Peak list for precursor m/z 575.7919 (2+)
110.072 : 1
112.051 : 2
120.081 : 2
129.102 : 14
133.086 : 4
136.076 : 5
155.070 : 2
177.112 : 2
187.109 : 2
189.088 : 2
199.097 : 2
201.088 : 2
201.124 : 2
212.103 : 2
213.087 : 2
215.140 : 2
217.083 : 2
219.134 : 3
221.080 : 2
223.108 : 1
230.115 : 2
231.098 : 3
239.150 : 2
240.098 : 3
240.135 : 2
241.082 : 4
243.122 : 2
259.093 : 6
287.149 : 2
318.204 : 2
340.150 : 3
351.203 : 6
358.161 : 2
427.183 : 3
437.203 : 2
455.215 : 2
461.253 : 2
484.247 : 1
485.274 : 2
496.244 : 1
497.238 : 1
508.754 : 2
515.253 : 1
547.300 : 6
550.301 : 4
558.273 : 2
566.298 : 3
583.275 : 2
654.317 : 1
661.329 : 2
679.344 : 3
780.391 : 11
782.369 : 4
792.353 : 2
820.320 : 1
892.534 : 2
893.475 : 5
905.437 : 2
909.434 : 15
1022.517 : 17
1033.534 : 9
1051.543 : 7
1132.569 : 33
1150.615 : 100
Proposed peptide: QELTEAQKGF
Confidence: 99%
Modified residues: none; Formula: C50H79N13O18; Calculated monoisotopic mass: 1149.5666 Da; Backbone bonds with an ion: 7 of 9; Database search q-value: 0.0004; Source protein: Bone marrow stromal antigen 2 (BST2, Q10589); Taxon: Homo sapiens; Observed mass: 1149.569 Da
Annotated peaks: 223.11 (y2) | 351.20 (y3) | 550.30 (y5) | 679.34 (y6) | 780.39 (y7) | 893.48 (y8) | 1022.52 (y9) | 461.25 (y4-H2O) | 661.33 (y6-H2O) | 240.10 (b2-H2O) | 241.08 (b2-NH3) | 455.22 (b4-NH3) | 583.28 (b5-H2O) | 654.32 (b6-H2O) | 782.37 (b7-H2O) | 484.25 (b9-H2O++) | 230.12 (a2) | 120.08 (F immonium)

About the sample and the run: Species: Homo sapiens. The sample: material: primary tumor tissue (colon); clinical group: colorectal signet ring cell carcinoma; extract: HLA class I peptides (W6/32 immunoprecipitation). Protease treatment was omitted before the peptides were measured. Instrument | Orbitrap Ascend.